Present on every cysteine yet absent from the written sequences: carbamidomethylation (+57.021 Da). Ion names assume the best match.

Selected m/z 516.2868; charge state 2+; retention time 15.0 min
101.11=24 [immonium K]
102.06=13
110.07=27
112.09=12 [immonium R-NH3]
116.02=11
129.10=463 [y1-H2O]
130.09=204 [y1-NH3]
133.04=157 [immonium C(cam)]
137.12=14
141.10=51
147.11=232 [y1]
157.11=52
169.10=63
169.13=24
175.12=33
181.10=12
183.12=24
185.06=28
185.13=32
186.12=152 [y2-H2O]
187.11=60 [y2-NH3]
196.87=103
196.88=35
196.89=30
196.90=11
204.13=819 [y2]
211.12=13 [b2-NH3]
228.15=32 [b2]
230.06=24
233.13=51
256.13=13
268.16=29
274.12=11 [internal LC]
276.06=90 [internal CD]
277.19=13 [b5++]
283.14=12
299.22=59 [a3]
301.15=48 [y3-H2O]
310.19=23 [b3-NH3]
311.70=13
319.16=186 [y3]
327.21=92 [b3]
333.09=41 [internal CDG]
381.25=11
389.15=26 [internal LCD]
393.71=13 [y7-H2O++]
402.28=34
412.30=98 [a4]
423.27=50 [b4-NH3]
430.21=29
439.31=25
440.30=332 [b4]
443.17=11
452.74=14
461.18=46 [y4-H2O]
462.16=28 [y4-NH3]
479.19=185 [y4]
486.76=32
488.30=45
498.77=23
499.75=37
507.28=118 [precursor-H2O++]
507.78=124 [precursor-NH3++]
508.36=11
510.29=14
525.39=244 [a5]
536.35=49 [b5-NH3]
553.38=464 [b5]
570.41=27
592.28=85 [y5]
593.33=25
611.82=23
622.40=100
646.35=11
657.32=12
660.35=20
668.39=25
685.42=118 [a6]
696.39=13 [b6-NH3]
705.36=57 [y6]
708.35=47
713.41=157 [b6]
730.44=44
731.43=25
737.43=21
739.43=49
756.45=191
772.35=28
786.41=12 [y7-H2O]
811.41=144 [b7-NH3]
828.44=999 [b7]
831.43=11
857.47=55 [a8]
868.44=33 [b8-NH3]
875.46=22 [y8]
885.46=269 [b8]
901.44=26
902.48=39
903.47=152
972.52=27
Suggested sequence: RAVLLCDGK [very strong, 99%]
Molecular formula: C43H78N14O13S
Explained intensity: 77%
Protein: WD repeat and coiled-coil-containing protein (WDCP, Q9H6R7)
Neutral mass: 1030.559 Da
Stretches of unproven order: none

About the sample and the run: Sample organism: Homo sapiens. The protease used was trypsin. Acquired with HCD fragmentation.